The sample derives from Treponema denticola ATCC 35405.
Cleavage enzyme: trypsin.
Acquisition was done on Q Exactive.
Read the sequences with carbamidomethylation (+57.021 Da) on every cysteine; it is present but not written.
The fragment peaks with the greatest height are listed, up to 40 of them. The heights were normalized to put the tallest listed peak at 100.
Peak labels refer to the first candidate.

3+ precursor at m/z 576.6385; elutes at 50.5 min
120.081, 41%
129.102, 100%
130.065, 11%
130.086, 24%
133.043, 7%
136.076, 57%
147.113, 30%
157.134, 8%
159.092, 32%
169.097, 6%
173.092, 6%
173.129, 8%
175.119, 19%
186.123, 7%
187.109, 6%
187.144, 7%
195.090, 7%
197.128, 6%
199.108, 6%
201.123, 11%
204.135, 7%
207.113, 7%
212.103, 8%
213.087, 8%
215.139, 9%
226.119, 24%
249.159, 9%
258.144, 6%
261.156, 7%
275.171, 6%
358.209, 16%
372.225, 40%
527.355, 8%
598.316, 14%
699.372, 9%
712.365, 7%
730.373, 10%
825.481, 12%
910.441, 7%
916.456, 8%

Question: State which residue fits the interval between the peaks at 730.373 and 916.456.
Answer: Here the gap is 186.083, a match for tryptophan (W) with its residue mass of 186.079.

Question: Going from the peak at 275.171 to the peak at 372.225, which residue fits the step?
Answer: The observed gap, 97.054, agrees with the residue mass of proline (P), 97.053.

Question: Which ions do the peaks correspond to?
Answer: 129.10 = y1-H2O, 372.23 = y3, 159.09 = W immonium, 147.11 = y1, 130.09 = y1-NH3, 598.32 = y5, 730.37 = b8, 699.37 = y6, 916.46 = b9, 186.12 = b2, 712.37 = b8-H2O, 169.10 = b2-NH3, 258.14 = b5++, 275.17 = y2

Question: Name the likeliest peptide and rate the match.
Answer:
#1 KGEISGGTWLTPEPQK - very high